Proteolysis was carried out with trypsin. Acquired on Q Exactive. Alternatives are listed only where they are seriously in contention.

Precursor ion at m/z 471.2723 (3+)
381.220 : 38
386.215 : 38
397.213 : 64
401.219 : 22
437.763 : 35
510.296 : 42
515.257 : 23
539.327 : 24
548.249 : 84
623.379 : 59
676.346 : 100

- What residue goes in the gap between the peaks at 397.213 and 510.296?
  That is a gap of 113.083, so it matches leucine or isoleucine (L/I) (residue mass 113.084).

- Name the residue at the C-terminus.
  The residue is lysine (K).

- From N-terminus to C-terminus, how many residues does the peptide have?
  It contains 11 residues.

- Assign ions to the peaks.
  397.213 -> y3 +YSK, 510.296 -> y4 +I, 623.379 -> y5 +L, 548.249 -> b4, 676.346 -> b5 +K, 386.215 -> b6-H2O^2

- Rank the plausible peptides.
  1. REFDKILIYSK: 99%

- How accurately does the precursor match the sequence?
  The error is +5.6 ppm, given a calculated m/z of 471.2696.

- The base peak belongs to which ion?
  You are looking at b5 at m/z 676.346, which corresponds to the first 5 residues (REFDK), charge 1+.

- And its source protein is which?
  Clathrin heavy chain 1 (CHC1, Q0WNJ6), residues 509 to 519 (not unique: other genes encoding it, 3).